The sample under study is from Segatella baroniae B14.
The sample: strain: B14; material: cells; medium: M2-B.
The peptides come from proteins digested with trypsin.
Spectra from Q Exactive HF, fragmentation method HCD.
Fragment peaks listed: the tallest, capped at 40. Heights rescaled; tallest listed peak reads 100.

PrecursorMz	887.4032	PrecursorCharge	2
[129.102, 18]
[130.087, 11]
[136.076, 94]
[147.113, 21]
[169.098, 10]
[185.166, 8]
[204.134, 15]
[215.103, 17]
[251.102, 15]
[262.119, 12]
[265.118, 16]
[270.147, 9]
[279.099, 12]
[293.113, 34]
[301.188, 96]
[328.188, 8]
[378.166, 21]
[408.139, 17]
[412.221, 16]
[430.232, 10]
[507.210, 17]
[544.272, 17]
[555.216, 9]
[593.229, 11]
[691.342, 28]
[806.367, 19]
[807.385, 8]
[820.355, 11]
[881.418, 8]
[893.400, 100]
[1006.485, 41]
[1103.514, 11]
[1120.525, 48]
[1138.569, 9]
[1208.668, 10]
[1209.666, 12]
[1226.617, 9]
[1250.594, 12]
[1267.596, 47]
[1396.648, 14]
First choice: VDYEFNISDFNEPGK (confidence 99%)
Chemical formula: C80H112N18O28; Calculated mass: 1772.7893 Da; Mass error: +1.4 ppm; Share of listed intensity explained: 85%; Cleavages seen: 13 of 14; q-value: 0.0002; Measured neutral mass: 1772.792 Da; Order not fixed by the main ion series: V1-D2
Ion assignments: {"y1": 147.113, "y2": 204.134, "y3": 301.188, "y4": 430.232, "y5": 544.272, "y6": 691.342, "y7": 806.367, "y8": 893.400, "y9": 1006.485, "y10": 1120.525, "y11": 1267.596, "y12": 1396.648, "b2": 215.103, "b3": 378.166, "b4": 507.210, "y1-18": 129.102, "y1-17": 130.087, "y4-18": 412.221, "y10-17": 1103.514, "internal DY-28": 251.102, "internal FN": 262.119, "internal YE-28": 265.118, "internal DY": 279.099, "internal YE": 293.113, "internal DYE": 408.139, "Y immonium": 136.076}